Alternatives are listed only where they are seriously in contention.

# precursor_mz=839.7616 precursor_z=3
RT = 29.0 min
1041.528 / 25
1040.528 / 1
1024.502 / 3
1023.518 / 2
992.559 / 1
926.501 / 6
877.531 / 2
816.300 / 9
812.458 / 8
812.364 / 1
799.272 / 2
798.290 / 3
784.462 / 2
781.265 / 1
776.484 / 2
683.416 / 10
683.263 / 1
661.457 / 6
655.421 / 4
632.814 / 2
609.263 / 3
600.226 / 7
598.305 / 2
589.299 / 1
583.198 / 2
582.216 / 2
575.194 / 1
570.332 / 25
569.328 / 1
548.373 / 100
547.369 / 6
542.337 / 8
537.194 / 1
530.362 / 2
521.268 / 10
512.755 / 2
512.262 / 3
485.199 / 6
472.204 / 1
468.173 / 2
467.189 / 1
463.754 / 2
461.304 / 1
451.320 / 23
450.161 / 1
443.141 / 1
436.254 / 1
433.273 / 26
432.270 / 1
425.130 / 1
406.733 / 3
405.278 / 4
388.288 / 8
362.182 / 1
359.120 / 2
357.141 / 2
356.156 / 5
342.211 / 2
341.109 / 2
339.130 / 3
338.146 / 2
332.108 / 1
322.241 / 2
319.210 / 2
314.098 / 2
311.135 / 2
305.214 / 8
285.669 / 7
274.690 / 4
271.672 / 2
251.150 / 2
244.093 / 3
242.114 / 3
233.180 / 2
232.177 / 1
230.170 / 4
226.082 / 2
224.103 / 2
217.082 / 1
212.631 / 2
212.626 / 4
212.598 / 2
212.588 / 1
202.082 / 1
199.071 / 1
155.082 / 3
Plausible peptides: {"(tmtpro)-QHLENDPGSNEDTDIPK(tmtpro)": "99%"}
Mods: a TMTpro tag on the N-terminus and a TMTpro tag on K17; Molecular formula: C94[13C]14H171N25[15N]4O39; Error: -0.4 ppm; Explained intensity: 81%; Bonds covered: 13 of 16; Protein: Thioredoxin-like protein 1 (Txnl1, Q920J4); Measured neutral mass: 2516.263 Da; Order not shown by the fragments: P7-G8, S9-E11
Explained peaks:
m/z 155.082: int(PG)
m/z 199.071: int(DT-H2O)
m/z 202.082: int(SN)
m/z 217.082: int(DT)
m/z 224.103: int(PGS-H2O)
m/z 226.082: int(EN-H2O)
m/z 242.114: int(PGS)
m/z 244.093: int(EN)
m/z 251.150: int(HL)
m/z 274.690: y_2 2+
m/z 285.669: b_2 2+
m/z 305.214: cleaved tag
m/z 314.098: int(DTD-H2O)
m/z 332.108: int(DTD)
m/z 341.109: int(END-H2O)
m/z 342.211: b_3 2+
m/z 356.156: int(PGSN)
m/z 357.141: int(DPGS)
m/z 359.120: int(END)
m/z 405.278: a_1
m/z 406.733: b_4 2+
m/z 433.273: b_1
m/z 451.320: y_1
m/z 463.754: b_5 2+
m/z 472.204: int(LEND)
m/z 485.199: int(PGSNE)
m/z 512.262: b_6-H2O 2+
m/z 512.755: b_6-NH3 2+
m/z 521.268: b_6 2+
m/z 530.362: y_2-H2O
m/z 542.337: a_2
m/z 548.373: y_2
m/z 570.332: b_2
m/z 589.299: b_8-H2O 2+
m/z 598.305: b_8 2+
m/z 600.226: int(PGSNED)
m/z 632.814: b_9-H2O 2+
m/z 655.421: a_3
m/z 661.457: y_3
m/z 683.416: b_3
m/z 776.484: y_4
m/z 784.462: a_4
m/z 812.364: b_12-NH3 2+
m/z 812.458: b_4
m/z 877.531: y_5
m/z 926.501: b_5
m/z 992.559: y_6
m/z 1023.518: b_6-H2O
m/z 1024.502: b_6-NH3
m/z 1041.528: b_6

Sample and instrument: Sample origin: Rattus norvegicus. Sample details: material: whole brain. Cleavage enzyme: trypsin. Measured on Orbitrap Fusion (HCD).